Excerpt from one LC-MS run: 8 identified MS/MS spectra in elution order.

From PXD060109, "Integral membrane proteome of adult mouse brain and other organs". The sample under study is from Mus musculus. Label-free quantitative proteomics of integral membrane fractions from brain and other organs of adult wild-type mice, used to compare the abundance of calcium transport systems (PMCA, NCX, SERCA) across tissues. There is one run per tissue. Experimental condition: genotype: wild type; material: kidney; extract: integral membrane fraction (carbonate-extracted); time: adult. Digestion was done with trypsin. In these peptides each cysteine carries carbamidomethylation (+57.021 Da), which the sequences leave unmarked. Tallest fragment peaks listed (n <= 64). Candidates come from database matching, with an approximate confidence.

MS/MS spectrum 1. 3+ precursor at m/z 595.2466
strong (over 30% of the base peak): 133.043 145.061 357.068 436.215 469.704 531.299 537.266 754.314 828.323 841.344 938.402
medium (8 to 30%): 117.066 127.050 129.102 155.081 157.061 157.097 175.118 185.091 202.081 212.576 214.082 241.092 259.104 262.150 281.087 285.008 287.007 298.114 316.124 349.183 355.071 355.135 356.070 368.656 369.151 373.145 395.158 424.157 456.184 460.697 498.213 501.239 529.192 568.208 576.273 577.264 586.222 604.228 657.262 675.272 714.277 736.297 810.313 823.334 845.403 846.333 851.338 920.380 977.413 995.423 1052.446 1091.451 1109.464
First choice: SGGGGGSSGAGGGPSCGTSSSR
ID confidence: almost certain
PTMs: only the fixed ones; Formula: C64H106N26O32S; Neutral mass: 1782.718 Da
Labelled peaks: a2 (117.066) | b2-H2O (127.050) | immonium C(cam) (133.043) | b2 (145.061) | GP internal (155.081) | PS-CO internal (157.097) | y1 (175.118) | PS internal (185.091) | b3 (202.081) | b4-H2O (241.092) | b4 (259.104) | y2 (262.150) | b5-H2O (298.114) | b5 (316.124) | y3 (349.183) | b6-H2O (355.135) | y7-H2O^2+ (368.656) | y7-NH3^2+ (369.151) | b6 (373.145) | y4 (436.215) | y9-H2O^2+ (460.697) | y9^2+ (469.704) | y10^2+ (498.213) | b8-H2O (529.192) | y5 (537.266) | y6-H2O (576.273) | y6-NH3 (577.264) | b9-H2O (586.222) | b9 (604.228) | b10-H2O (657.262) | b10 (675.272) | b11-H2O (714.277) | y7-H2O (736.297) | y7 (754.314) | y8-H2O (823.334) | b13-H2O (828.323) | y8 (841.344) | b13 (846.333) | y9-H2O (920.380) | y9 (938.402) | y10-H2O (977.413) | y10 (995.423) | y11 (1052.446) | y12-H2O (1091.451) | y12 (1109.464)

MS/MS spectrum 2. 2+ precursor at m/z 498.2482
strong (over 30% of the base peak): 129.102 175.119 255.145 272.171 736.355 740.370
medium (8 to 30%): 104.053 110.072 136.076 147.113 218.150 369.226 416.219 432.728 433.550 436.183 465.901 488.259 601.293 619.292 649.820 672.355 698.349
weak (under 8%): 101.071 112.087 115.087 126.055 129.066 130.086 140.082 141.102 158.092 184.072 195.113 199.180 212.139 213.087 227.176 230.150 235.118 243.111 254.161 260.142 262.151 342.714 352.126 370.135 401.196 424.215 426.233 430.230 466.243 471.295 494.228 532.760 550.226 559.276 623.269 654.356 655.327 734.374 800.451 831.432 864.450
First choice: MKLEM[Oxidation]EAK
ID confidence: almost certain
PTMs: oxidation on M5; Formula: C41H74N10O14S2; Neutral mass: 994.482 Da
Labelled peaks: immonium M (104.053) | y1-H2O (129.102) | y1-NH3 (130.086) | y1 (147.113) | y2 (218.150) | b2 (260.142) | y7-NH3^2+ (424.215) | y4-CH4SO (430.230) | y7^2+ (432.728) | y4 (494.228) | y5-CH4SO (559.276) | y5 (623.269) | y6-CH4SO (672.355) | y6 (736.355) | y7-CH4SO (800.451) | y7 (864.450)

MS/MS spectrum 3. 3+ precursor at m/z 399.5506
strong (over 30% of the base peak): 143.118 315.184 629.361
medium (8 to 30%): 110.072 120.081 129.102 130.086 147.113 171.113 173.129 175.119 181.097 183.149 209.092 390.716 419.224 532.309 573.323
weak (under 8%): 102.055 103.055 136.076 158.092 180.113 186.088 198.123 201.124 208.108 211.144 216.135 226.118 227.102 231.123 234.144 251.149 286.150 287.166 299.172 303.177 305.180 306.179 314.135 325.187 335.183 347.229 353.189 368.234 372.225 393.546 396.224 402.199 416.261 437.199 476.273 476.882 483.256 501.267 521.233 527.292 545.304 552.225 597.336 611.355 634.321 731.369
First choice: SKHLGEELQR
ID confidence: highly likely
PTMs: none; Formula: C50H85N17O17; Neutral mass: 1195.630 Da
Labelled peaks: immonium E (102.055) | immonium H (110.072) | y1-NH3 (158.092) | y1 (175.119) | b2-H2O (198.123) | b2 (216.135) | y2-NH3 (286.150) | y2 (303.177) | b3-H2O (335.183) | b3 (353.189) | prec-H2O^3+ (393.546) | y3 (416.261) | y4-H2O (527.292) | y4 (545.304) | y6 (731.369)

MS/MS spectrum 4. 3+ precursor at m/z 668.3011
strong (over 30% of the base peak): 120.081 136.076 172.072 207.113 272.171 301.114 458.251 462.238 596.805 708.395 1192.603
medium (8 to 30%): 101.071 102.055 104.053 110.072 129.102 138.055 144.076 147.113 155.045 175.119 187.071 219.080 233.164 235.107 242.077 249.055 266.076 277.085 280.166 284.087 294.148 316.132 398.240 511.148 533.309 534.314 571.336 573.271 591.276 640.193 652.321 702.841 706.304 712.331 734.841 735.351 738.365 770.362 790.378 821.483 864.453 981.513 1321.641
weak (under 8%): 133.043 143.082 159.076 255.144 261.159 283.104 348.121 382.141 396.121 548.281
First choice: NGEYAM[Oxidation]EPNCLHIWPR
ID confidence: almost certain
PTMs: oxidation on M6; Formula: C87H127N25O26S2; Neutral mass: 2001.881 Da
Labelled peaks: immonium E (102.055) | immonium M (104.053) | immonium H (110.072) | immonium C(cam) (133.043) | immonium Y (136.076) | a2 (144.076) | b2-NH3 (155.045) | GE-CO internal (159.076) | b2 (172.072) | y1 (175.119) | GE internal (187.071) | YA-CO internal (207.113) | AM[Oxidation] internal (219.080) | YA internal (235.107) | y2-NH3 (255.144) | y2 (272.171) | M[Oxidation]E internal (277.085) | b3-H2O (283.104) | b3-NH3 (284.087) | b3 (301.114) | AM[Oxidation]E internal (348.121) | YAM[Oxidation] internal (382.141) | y3 (458.251) | y8^2+ (548.281) | y4 (571.336) | y9^2+ (596.805) | y10-H2O^2+ (652.321) | y11-CH4SO^2+ (702.841) | y5 (708.395) | y11^2+ (734.841) | y12-CH4SO^2+ (738.365) | y12^2+ (770.362) | y6 (821.483) | y7 (981.513) | y9 (1192.603) | y10 (1321.641)

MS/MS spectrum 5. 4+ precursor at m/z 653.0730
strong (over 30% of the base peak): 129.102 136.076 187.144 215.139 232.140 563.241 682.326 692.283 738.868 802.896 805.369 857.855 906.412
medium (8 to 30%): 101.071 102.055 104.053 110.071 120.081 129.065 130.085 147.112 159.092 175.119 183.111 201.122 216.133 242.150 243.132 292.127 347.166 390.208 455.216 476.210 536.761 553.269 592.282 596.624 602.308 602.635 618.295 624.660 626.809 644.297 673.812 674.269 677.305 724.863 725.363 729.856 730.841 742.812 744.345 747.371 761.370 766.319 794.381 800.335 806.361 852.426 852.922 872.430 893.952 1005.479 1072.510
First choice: TLDREEKAEYQLQVTLESEDGR
ID confidence: almost certain
PTMs: none; Formula: C109H177N31O43; Neutral mass: 2608.263 Da
Labelled peaks: immonium Q (101.071) | immonium E (102.055) | immonium Y (136.076) | y1 (175.119) | VT-H2O internal (183.111) | a2 (187.144) | VT internal (201.122) | b2 (215.139) | y2 (232.140) | QL internal (242.150) | LE internal (243.132) | YQ internal (292.127) | y3 (347.166) | b11^3+ (455.216) | y4 (476.210) | b9^2+ (536.761) | y5 (563.241) | b15^3+ (602.308) | b10^2+ (618.295) | b11-NH3^2+ (673.812) | y6-H2O (674.269) | b11^2+ (682.326) | y6 (692.283) | b12-H2O^2+ (729.856) | b12^2+ (738.868) | b6 (744.345) | b13-NH3^2+ (794.381) | b13^2+ (802.896) | y7 (805.369) | b14^2+ (852.426) | b14^2+ M+1 (852.922) | b7 (872.430) | b15-H2O^2+ (893.952) | y8 (906.412) | y9 (1005.479) | b9 (1072.510)

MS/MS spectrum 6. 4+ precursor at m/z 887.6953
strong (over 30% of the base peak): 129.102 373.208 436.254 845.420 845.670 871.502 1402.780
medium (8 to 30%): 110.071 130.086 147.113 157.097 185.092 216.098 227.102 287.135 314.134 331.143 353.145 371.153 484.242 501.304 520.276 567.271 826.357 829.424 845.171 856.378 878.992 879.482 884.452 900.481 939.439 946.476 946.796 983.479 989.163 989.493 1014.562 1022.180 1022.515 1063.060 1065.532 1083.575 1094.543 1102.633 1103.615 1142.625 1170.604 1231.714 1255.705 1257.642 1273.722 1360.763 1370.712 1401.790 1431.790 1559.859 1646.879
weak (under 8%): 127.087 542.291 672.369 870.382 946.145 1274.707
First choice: IGPSEVENALM[Oxidation]EHPAVSETAVISSPDPSRGEVVK
ID confidence: highly likely
PTMs: oxidation on M11; Formula: C151H247N41O55S; Neutral mass: 3546.752 Da
Labelled peaks: immonium H (110.071) | y1-H2O (129.102) | y1-NH3 (130.086) | y1 (147.113) | PSE internal (314.134) | GPSE internal (371.153) | y8^2+ (436.254) | b5 (484.242) | y10^2+ (542.291) | y32^4+ (845.171) | y32^4+ M+1 (845.420) | y32^4+ M+2 (845.670) | y8 (871.502) | y25^3+ (884.452) | y27^3+ (946.145) | y27^3+ M+1 (946.476) | y28^3+ (989.163) | y28^3+ M+1 (989.493) | y29^3+ (1022.180) | y29^3+ M+1 (1022.515) | y21^2+ (1063.060) | y10 (1083.575) | y11 (1170.604) | y12 (1257.642) | y13 (1370.712)

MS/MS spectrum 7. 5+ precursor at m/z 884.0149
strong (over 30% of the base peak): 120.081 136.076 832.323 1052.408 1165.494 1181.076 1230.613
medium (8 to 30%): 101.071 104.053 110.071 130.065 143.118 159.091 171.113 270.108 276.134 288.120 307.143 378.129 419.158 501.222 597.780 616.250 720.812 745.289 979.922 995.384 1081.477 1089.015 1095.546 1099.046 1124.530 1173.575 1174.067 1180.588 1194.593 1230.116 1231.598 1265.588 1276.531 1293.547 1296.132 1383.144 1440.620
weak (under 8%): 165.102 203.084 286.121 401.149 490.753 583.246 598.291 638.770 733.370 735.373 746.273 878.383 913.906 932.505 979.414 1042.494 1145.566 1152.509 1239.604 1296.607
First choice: IGINAEHSWADAPIVGHLWEYVMATDVFQLGYSEDGHCK
ID confidence: almost certain
PTMs: only the fixed ones; Formula: C199H287N51O60S2; Neutral mass: 4415.038 Da
Labelled peaks: immonium Q (101.071) | immonium M (104.053) | immonium H (110.071) | immonium F (120.081) | immonium Y (136.076) | a2 (143.118) | immonium W (159.091) | b2 (171.113) | MA internal (203.084) | ATD-H2O internal (270.108) | FQ internal (276.134) | ATD internal (288.120) | y2 (307.143) | MATD internal (419.158) | y4 (501.222) | y10^2+ (583.246) | b11^2+ (597.780) | y5 (616.250) | y11-NH3^2+ (638.770) | y12^2+ (720.812) | b7 (735.373) | y6 (745.289) | y7 (832.323) | y15^2+ (878.383) | y16^2+ (913.906) | y17^2+ (979.414) | y17^2+ M+1 (979.922) | y8 (995.384) | y9 (1052.408) | b20^2+ (1099.046) | y10 (1165.494) | b22^2+ (1230.116) | b22^2+ M+1 (1230.613) | b12 (1265.588) | y11-NH3 (1276.531) | y11 (1293.547) | y12 (1440.620)

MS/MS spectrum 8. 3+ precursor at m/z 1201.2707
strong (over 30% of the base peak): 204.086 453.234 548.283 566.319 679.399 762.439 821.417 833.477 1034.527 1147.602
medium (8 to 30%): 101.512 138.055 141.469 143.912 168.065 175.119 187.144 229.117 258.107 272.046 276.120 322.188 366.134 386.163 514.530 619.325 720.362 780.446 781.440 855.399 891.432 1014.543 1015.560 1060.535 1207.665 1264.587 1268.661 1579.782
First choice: ENMAYTVEGIRSDIEILMEFLLNVTTAPEFR
ID confidence: highly likely
PTMs: none; Formula: C160H253N39O51S2; Neutral mass: 3600.790 Da
Labelled peaks: y1 (175.119) | y2 (322.188) | y4 (548.283) | y5 (619.325) | y6 (720.362) | y7 (821.417) | y9 (1034.527) | y10 (1147.602) | b11 (1264.587)